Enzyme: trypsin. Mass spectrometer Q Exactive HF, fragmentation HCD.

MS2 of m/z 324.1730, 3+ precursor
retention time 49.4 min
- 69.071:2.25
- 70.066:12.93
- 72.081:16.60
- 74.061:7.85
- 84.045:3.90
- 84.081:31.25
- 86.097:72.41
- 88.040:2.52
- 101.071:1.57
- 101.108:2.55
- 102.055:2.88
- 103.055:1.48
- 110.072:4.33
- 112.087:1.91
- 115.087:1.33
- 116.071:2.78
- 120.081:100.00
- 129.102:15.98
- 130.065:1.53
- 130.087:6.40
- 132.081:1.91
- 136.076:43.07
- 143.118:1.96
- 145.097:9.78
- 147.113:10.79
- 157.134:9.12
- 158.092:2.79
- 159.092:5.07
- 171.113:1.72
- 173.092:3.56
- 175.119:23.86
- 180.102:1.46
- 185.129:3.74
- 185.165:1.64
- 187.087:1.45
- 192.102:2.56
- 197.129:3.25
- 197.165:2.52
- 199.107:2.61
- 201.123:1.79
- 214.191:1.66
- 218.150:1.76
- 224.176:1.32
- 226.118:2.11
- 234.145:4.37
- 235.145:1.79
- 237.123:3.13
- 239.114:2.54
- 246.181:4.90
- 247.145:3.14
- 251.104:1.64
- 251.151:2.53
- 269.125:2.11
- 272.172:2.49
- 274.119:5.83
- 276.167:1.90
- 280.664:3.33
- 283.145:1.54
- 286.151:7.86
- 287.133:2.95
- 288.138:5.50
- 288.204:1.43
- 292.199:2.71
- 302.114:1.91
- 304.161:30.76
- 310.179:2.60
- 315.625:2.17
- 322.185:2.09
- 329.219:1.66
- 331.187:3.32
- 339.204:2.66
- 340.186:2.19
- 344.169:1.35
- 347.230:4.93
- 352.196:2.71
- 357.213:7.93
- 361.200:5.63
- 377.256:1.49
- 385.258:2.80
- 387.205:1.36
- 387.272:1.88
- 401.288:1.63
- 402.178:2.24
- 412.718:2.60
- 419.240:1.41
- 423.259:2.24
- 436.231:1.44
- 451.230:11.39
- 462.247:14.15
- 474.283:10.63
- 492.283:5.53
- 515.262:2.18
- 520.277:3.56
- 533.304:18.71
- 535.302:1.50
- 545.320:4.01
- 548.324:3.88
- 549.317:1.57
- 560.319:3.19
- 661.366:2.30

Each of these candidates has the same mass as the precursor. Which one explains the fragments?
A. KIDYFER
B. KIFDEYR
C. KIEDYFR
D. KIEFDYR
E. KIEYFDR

Which one? A, KIDYFER. Per candidate, the matched b and y ions number 6 for A, 1 for B, 2 for C, 1 for D and 1 for E.

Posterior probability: 0.85
Annotation: y(1) +R 175.119; y(2) +E 304.161; y(3) +F 451.230; y(3)++ 226.118; b(3) +KID 357.213; b(4) +Y 520.277; y(1)-NH3 158.092; y(2)-H2O 286.151; y(2)-NH3 287.133; b(2)-H2O 224.176; b(3)-H2O 339.204; b(3)-NH3 340.186; a(1) 101.108; a(2) 214.191; a(3) 329.219; a(4) 492.283; imm. E-H2O 84.045; imm. K-NH3 84.081; imm. L/I 86.097; imm. D 88.040; imm. E 102.055; imm. R-NH3 112.087; imm. F 120.081; imm. Y 136.076